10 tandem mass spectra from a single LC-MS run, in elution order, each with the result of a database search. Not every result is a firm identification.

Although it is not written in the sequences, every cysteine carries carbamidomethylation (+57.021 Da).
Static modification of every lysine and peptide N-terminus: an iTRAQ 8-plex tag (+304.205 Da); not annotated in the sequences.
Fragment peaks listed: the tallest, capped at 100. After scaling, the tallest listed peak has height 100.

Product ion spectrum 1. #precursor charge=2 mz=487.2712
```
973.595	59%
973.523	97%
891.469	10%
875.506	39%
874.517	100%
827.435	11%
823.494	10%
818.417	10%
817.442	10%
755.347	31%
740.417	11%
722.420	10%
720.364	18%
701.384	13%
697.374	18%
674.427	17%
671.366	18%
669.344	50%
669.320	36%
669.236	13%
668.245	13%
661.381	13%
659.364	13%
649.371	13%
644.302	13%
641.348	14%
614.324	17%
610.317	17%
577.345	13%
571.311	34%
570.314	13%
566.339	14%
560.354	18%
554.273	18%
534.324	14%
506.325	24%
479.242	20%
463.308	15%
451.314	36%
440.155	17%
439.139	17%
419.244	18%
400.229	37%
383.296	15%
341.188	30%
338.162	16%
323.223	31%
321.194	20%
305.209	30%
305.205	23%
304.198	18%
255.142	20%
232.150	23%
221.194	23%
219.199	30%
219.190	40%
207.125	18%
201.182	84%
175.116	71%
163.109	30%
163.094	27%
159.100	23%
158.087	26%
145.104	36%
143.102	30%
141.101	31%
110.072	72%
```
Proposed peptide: unknown

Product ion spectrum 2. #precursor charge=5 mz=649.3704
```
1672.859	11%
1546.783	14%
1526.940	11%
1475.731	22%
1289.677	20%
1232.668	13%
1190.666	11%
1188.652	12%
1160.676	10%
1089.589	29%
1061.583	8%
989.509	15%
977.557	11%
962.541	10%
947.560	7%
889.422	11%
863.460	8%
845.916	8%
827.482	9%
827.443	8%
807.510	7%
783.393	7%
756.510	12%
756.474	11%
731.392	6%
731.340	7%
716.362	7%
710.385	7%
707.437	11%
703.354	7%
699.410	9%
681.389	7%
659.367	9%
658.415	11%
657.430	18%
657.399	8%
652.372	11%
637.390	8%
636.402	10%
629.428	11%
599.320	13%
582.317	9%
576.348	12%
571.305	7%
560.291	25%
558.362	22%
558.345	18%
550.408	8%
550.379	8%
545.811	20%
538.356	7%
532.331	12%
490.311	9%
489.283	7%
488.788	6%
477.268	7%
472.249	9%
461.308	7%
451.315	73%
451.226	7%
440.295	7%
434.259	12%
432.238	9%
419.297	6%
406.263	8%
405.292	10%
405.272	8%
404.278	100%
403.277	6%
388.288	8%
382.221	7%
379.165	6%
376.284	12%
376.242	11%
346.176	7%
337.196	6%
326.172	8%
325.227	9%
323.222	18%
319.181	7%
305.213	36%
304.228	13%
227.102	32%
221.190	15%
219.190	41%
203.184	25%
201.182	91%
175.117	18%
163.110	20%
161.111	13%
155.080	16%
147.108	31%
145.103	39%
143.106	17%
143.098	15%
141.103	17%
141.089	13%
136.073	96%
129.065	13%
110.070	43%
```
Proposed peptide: VPGVVYTNPEVASVGKTEEQVK
Confidence: possible, 45%
Peaks accounted for:
* 451.32 = y_1
* 550.38 = y_2
* 404.28 = b_1
* 558.36 = b_3
* 657.43 = b_4
* 756.47 = b_5
* 376.28 = a_1
* 629.43 = a_4
* 136.07 = Y immonium
* 305.21 = whole tag

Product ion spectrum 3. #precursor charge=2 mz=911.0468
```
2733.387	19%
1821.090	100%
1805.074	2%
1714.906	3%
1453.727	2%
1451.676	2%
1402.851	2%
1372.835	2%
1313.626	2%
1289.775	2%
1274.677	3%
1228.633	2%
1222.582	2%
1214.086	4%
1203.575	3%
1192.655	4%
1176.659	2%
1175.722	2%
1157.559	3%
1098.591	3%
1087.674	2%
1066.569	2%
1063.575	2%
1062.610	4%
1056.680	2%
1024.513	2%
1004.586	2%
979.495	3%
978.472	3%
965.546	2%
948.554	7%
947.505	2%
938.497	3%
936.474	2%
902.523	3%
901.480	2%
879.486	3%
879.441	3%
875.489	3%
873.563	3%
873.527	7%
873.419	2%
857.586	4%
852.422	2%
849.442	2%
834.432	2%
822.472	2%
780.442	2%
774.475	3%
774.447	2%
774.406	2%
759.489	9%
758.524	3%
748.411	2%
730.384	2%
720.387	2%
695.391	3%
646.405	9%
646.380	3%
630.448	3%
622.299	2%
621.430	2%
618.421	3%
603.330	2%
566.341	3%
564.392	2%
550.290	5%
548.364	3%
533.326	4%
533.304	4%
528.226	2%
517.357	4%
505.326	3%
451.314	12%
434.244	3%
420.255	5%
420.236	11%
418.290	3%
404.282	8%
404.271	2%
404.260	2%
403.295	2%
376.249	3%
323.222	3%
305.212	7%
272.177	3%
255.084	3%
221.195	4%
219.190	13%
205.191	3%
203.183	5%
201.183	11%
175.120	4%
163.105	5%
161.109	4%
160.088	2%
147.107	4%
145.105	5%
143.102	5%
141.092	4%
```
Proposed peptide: DLIINPETGLK
Confidence: probable, 95%
Peaks accounted for:
* 451.31 = y_1
* 564.39 = y_2
* 621.43 = y_3
* 948.55 = y_6
* 1062.61 = y_7
* 420.24 = b_1
* 533.33 = b_2
* 646.41 = b_3
* 759.49 = b_4
* 873.53 = b_5
* 505.33 = a_2
* 618.42 = a_3
* 902.52 = prec-NH3++
* 1821.09 = prec
* 305.21 = whole tag

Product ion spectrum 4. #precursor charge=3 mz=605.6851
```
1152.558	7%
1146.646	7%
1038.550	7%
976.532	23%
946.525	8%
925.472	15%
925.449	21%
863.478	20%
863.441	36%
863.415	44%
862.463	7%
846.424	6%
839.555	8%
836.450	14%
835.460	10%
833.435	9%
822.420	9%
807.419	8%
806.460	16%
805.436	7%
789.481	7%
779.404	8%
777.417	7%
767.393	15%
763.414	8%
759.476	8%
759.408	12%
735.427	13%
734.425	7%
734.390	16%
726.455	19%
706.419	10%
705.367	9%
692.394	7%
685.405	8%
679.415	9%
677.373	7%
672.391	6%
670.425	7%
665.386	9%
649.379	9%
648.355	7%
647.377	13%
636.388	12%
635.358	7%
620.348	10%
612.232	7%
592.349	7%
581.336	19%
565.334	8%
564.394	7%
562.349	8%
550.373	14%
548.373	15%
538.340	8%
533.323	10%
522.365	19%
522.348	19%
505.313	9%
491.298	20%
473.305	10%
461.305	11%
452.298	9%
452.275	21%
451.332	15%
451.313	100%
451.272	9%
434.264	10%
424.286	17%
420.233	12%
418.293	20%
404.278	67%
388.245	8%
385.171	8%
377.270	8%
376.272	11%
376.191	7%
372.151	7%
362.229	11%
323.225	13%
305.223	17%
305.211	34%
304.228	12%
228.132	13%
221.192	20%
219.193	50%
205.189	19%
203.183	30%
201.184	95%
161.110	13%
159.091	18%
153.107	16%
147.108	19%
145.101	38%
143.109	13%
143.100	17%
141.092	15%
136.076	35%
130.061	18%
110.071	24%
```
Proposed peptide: VSNEEILGFAK
Confidence: probable, 90%
Peaks accounted for:
* 451.31 = y_1
* 522.35 = y_2
* 726.46 = y_4
* 404.28 = b_1
* 734.39 = b_4
* 863.44 = b_5
* 976.53 = b_6
* 1146.65 = b_8
* 473.31 = b_2-H2O
* 846.42 = b_5-NH3
* 305.21 = whole tag

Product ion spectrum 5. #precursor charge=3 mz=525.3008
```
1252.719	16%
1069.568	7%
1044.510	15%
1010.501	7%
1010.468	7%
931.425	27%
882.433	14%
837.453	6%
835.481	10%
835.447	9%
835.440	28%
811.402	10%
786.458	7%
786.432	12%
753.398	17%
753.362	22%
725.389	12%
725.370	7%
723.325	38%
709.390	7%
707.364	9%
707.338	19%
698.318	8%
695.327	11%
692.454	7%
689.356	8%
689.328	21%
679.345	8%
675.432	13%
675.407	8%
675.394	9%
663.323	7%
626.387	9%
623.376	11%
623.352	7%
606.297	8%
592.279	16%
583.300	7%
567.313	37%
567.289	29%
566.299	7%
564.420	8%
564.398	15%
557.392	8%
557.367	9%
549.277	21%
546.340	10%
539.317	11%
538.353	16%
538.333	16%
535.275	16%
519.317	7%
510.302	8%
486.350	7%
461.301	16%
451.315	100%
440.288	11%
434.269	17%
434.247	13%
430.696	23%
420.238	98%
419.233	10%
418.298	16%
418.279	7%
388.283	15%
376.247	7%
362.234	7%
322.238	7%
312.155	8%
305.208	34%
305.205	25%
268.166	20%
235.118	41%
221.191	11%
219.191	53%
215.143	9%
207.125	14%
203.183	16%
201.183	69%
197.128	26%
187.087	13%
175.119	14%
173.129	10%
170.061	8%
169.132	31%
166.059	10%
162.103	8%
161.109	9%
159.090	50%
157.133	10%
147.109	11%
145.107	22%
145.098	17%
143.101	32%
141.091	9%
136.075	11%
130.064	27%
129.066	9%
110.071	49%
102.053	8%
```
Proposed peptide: DFWEQIK
Confidence: probable, 85%
Peaks accounted for:
* 451.32 = y_1
* 564.40 = y_2
* 692.45 = y_3
* 420.24 = b_1
* 567.31 = b_2
* 753.40 = b_3
* 882.43 = b_4
* 1010.50 = b_5
* 675.43 = y_3-NH3
* 539.32 = a_2
* 725.39 = a_3
* 102.05 = E immonium
* 159.09 = W immonium

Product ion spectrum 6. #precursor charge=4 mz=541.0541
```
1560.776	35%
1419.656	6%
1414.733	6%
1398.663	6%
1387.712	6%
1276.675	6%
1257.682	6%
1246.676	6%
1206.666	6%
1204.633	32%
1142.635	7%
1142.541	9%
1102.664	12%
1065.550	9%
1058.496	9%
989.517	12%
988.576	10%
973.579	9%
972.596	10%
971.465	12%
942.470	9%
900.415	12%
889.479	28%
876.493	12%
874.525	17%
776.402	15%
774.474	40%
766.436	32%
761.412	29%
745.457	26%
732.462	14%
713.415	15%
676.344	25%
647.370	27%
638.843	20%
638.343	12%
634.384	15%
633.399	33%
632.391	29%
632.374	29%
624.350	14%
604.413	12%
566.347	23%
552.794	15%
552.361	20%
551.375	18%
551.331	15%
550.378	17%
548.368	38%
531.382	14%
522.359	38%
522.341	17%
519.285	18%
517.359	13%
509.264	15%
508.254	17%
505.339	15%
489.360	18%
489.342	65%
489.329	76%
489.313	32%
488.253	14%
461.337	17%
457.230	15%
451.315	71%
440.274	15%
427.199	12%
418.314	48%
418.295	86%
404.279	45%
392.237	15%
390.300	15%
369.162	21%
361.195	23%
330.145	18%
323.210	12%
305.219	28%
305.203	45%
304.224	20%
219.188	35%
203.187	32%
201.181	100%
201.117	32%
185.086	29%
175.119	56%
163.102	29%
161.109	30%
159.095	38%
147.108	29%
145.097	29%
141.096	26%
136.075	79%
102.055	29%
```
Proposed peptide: not identified

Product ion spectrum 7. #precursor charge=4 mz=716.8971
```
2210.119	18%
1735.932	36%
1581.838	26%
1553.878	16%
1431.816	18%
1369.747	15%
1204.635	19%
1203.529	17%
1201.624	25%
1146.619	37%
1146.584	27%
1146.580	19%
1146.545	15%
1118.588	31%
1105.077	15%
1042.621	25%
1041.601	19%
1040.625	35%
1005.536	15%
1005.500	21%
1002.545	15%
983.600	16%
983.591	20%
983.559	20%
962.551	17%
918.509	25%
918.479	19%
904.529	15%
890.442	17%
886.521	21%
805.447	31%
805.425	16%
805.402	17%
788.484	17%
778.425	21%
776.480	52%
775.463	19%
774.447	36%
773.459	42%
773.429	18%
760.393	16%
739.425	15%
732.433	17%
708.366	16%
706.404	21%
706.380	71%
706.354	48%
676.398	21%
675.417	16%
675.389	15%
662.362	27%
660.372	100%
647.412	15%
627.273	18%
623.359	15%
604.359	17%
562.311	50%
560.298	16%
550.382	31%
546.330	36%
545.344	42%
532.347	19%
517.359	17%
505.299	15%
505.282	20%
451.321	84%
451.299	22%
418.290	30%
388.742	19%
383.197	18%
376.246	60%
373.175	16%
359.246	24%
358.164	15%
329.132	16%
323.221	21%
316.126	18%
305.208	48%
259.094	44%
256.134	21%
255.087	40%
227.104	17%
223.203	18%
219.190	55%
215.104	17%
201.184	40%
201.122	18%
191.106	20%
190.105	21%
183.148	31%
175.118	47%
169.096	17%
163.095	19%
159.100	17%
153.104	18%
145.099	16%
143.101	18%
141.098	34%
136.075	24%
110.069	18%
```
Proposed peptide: EQLLGSVDINSVGETLEPEVK
Confidence: probable, 90%
Peaks accounted for:
* 451.32 = y_1
* 550.38 = y_2
* 776.48 = y_4
* 388.74 = y_4++
* 562.31 = b_2
* 675.39 = b_3
* 788.48 = b_4
* 1146.62 = b_8
* 647.41 = a_3

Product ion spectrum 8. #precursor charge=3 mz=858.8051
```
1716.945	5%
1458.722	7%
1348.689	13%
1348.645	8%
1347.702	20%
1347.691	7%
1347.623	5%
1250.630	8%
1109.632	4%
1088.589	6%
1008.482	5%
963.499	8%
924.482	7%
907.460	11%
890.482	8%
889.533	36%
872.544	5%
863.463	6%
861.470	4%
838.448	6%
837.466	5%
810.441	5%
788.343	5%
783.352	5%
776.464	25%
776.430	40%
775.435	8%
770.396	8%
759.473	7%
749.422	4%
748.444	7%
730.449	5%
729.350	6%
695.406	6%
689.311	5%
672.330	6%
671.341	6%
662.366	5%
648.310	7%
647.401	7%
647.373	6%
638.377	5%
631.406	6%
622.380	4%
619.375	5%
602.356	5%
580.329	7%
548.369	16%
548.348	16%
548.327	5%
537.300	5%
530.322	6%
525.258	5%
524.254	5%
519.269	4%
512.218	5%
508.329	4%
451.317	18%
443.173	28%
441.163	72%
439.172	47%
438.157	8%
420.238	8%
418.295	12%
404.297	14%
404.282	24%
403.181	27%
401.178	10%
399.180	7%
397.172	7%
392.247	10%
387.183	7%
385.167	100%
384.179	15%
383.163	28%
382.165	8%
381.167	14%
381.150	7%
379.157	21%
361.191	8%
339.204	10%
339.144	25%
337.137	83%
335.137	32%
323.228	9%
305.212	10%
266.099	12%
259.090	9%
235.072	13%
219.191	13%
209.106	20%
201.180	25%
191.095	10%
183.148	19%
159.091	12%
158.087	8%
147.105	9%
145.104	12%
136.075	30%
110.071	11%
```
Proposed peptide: VSGVELPIQPLETHVFYWR
Confidence: probable, 90%
Peaks accounted for:
* 524.25 = y_3
* 671.34 = y_4
* 770.40 = y_5
* 907.46 = y_6
* 1250.63 = y_9
* 1347.69 = y_10
* 404.28 = b_1
* 548.33 = b_3
* 647.40 = b_4
* 889.53 = b_6
* 1458.72 = y_11-NH3
* 530.32 = b_3-H2O
* 110.07 = H immonium
* 136.08 = Y immonium
* 159.09 = W immonium
* 305.21 = whole tag

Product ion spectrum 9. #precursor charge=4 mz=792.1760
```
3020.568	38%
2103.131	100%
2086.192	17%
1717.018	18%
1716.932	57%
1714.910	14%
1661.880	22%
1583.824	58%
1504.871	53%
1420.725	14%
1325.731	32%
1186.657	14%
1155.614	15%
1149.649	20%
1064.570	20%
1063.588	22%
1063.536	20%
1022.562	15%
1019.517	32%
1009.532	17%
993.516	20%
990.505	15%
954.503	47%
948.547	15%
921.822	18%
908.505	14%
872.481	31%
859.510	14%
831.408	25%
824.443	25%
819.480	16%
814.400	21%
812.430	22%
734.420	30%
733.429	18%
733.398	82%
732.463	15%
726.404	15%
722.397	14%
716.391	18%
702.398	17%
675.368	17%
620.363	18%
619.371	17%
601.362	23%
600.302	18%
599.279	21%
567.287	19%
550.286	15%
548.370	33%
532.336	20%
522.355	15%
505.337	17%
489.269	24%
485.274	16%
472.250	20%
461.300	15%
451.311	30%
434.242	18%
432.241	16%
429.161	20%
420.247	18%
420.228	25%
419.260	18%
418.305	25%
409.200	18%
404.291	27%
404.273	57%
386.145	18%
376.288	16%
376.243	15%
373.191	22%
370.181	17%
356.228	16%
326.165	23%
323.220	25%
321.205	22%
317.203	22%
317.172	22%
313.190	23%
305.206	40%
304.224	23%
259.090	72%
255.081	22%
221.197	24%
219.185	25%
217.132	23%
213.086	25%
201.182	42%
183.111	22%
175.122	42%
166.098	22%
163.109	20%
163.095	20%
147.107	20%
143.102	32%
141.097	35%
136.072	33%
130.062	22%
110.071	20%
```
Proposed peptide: VTNLSEDTREPDLLELFRPFGAVSR
Confidence: confident, 99%
Peaks accounted for:
* 175.12 = y_1
* 489.27 = y_5
* 733.40 = y_7
* 1149.65 = y_10
* 1504.87 = y_13
* 1716.93 = y_15
* 2103.13 = y_18
* 404.27 = b_1
* 505.34 = b_2
* 619.37 = b_3
* 732.46 = b_4
* 819.48 = b_5
* 948.55 = b_6
* 831.41 = b_12++
* 472.25 = y_5-NH3
* 872.48 = y_8-NH3
* 601.36 = b_3-H2O
* 376.29 = a_1

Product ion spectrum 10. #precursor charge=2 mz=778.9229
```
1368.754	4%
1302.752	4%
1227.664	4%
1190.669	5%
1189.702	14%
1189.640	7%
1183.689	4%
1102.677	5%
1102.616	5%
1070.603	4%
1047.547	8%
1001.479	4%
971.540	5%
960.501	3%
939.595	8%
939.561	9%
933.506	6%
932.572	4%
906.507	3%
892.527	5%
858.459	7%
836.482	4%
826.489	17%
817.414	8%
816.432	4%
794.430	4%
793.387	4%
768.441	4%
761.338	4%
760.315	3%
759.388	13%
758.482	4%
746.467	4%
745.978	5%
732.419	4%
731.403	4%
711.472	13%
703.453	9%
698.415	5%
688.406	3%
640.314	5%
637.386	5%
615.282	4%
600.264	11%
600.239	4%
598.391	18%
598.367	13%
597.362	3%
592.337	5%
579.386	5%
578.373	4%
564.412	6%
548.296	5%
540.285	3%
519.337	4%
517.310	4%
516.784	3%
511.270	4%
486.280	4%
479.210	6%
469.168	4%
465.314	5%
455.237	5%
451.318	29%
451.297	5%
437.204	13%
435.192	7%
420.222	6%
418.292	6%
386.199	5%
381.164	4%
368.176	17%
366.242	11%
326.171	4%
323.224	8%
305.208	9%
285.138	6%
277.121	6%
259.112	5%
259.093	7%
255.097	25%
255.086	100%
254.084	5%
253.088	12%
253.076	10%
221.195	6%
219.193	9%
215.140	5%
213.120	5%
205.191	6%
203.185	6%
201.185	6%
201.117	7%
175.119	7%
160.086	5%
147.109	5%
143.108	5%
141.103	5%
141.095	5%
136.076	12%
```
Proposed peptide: none found

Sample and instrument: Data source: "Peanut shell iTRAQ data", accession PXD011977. Taxon: Arachis hypogaea. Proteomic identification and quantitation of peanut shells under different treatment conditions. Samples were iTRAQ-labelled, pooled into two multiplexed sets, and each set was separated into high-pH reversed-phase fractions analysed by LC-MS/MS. Recorded for this sample: run type: fraction series; material: shell; extract: high-pH reversed-phase peptide fraction; itraq channels: mixed treatment conditions. Proteins were cut into peptides with trypsin. Data acquired on TripleTOF 5600.